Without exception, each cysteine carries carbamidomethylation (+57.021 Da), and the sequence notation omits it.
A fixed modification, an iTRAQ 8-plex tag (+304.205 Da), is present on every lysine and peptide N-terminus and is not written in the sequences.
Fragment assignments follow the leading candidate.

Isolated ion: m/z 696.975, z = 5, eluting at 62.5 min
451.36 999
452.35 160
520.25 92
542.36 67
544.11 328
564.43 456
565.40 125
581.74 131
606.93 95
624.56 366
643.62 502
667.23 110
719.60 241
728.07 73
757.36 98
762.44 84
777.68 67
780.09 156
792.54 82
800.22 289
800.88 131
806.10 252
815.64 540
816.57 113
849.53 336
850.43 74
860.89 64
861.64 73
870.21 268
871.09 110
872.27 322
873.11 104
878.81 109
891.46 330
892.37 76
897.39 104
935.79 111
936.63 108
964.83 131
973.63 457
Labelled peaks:
451.36,y1 +K
564.43,y2 +I
792.54,y4 +LD
849.53,y5 +G
542.36,y7++ +FS
606.93,y8++ +E
728.07,y10++ +EL
777.68,y11++ +V
806.10,y12++ +G
870.21,y13++ +Q
780.09,b11++
815.64,b12++ +A
872.27,b13++ +L
624.56,b14+++ +Q
964.83,b15++ +G
643.62,b15+++
757.36,b18+++ +VEL
800.22,b19+++ +E
897.39,b22+++ +FSG
973.63,b24+++ +LD
860.89,y13-H2O++
452.35,y1 iso1
565.40,y2 iso1
850.43,y5 iso1
Best match: SISHYHETLGEALQGVELEFSGLDIK
Match confidence: firm, 99%
PTMs: only the fixed ones
Theoretical neutral mass: 3479.8398 Da
Bond coverage: 12 of 25
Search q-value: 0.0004
Neutral mass: 3479.839 Da

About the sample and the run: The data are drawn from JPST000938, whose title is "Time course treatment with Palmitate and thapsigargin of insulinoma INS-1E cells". The sample comes from Rattus rattus. The digesting enzyme was trypsin. Fragment spectra were generated by CID and measured on LTQ Orbitrap Velos. Fragments were measured at unit resolution, so match them within 0.5 m/z.